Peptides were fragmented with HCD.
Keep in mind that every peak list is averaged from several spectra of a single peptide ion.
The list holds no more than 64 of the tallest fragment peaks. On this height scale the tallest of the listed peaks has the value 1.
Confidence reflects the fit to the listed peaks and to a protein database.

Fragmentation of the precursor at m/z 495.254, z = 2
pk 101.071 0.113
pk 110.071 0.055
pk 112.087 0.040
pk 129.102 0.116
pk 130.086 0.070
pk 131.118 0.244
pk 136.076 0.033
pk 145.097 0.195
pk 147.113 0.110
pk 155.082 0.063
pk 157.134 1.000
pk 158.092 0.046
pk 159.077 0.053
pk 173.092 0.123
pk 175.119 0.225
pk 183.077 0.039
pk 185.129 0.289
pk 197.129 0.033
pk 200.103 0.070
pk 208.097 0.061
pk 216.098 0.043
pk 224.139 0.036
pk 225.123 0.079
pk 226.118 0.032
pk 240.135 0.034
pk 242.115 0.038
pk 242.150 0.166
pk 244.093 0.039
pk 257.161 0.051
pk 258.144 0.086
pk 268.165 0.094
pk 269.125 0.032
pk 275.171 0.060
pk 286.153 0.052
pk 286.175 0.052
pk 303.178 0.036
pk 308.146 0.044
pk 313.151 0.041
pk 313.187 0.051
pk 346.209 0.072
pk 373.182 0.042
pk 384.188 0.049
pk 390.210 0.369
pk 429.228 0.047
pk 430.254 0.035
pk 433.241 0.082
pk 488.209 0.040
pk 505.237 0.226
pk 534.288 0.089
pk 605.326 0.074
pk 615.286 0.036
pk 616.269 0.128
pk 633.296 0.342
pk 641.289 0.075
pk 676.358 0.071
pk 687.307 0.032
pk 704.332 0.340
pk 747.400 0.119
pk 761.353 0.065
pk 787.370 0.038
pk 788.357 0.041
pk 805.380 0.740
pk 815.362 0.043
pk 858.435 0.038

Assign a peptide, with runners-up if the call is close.
1. AITAQDSQR, 99%

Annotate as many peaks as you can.
101.07 imm Q
112.09 imm R-NH3
145.10 int. TA-CO
155.08 int. TA-H2O
157.13 a2+
158.09 y1-NH3+
173.09 int. TA
175.12 y1+
185.13 b2+
200.10 int. AQ
216.10 int. SQ
244.09 int. QD
268.17 b3-H2O+
286.15 y2-NH3+
286.18 b3+
303.18 y2+
308.15 y5-H2O++
373.18 y3-NH3+
390.21 y3+
488.21 y4-NH3+
505.24 y4+
615.29 y5-H2O+
616.27 y5-NH3+
633.30 y5+
704.33 y6+
787.37 y7-H2O+
788.36 y7-NH3+
805.38 y7+

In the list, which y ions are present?
y1, y2, y3, y4, y5, y6 and y7.

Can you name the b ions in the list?
b2 and b3.

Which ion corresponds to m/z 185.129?
m/z 185.129 = b2+; the first 2 residues (AI), charge 1+.